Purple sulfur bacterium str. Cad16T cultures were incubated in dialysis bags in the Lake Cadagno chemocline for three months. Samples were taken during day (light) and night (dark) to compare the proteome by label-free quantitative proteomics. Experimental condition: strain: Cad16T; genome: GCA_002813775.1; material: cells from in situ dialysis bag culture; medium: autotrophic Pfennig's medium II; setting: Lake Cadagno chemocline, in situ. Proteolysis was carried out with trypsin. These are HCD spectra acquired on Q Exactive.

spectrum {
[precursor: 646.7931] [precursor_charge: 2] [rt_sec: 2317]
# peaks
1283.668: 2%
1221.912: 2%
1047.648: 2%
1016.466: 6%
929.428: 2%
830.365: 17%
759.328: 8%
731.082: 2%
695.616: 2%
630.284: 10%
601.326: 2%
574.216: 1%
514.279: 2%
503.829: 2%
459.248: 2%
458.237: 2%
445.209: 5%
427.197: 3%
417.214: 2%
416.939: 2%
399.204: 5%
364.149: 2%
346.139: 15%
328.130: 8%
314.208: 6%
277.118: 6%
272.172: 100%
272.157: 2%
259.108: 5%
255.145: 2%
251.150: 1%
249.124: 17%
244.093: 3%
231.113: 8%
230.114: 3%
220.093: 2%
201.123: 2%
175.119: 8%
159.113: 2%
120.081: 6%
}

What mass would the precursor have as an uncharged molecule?
From (m/z − 1.00728) × 2 we get 1291.572 Da.

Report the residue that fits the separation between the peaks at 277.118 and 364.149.
The step is 87.031; serine (S) has residue mass 87.032 and matches it.

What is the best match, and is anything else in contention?
EFSVAEGDADPR
Chance of being right: 0.99
Lower-ranked matches: n/a

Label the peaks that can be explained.
| m/z | ion |
|---|---|
| 272.172 | y2 |
| 830.365 | y8 |
| 249.124 | a2 |
| 346.139 | b3-H2O |
| 630.284 | y6 |
| 175.119 | y1 |
| 759.328 | y7 |
| 1016.466 | y10 |
| 120.081 | Imm-F |
| 277.118 | b2 |
| 259.108 | b2-H2O |
| 445.209 | b4-H2O |
| 244.093 | int GDA |
| 255.145 | y2-NH3 |
| 929.428 | y9 |
| 364.149 | b3 |
| 458.237 | y4 |

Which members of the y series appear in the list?
y1, y2, y4, y6, y7, y8, y9 and y10.

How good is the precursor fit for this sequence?
The theoretical m/z is 646.7913, which gives an error of +2.8 ppm.